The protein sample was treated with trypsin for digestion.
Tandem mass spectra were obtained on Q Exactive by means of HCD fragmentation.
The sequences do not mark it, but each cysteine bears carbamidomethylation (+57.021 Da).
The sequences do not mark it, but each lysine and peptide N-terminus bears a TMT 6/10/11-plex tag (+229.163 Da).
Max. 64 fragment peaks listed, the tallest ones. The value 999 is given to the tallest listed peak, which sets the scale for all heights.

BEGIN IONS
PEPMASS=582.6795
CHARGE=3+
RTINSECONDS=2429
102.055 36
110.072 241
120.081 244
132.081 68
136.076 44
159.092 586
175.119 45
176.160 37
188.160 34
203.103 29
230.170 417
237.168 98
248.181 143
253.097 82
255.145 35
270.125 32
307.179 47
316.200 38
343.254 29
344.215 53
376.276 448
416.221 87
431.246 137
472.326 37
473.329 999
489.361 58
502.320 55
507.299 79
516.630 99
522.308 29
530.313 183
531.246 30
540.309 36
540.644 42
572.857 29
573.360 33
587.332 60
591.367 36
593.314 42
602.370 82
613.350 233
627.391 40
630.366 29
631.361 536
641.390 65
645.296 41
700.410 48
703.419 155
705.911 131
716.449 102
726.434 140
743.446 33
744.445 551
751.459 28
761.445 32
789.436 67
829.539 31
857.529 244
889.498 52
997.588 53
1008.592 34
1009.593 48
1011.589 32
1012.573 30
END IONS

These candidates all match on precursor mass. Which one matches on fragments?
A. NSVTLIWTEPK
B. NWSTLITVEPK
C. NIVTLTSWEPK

Best fit: A
Matching the b and y ions to the spectrum gives 12 for A, 5 for B and 5 for C.

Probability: 99%
What each peak is: 102.055 = E immonium, 159.092 = W immonium, 230.170 = intact tag, 237.168 = y2^2, 344.215 = b1, 376.276 = y1, 431.246 = b2, 473.329 = y2, 502.320 = a3, 530.313 = b3, 602.370 = y3, 613.350 = b4-18, 631.361 = b4, 703.419 = y4, 716.449 = a5, 726.434 = b5-18, 744.445 = b5, 829.539 = a6, 857.529 = b6, 889.498 = y5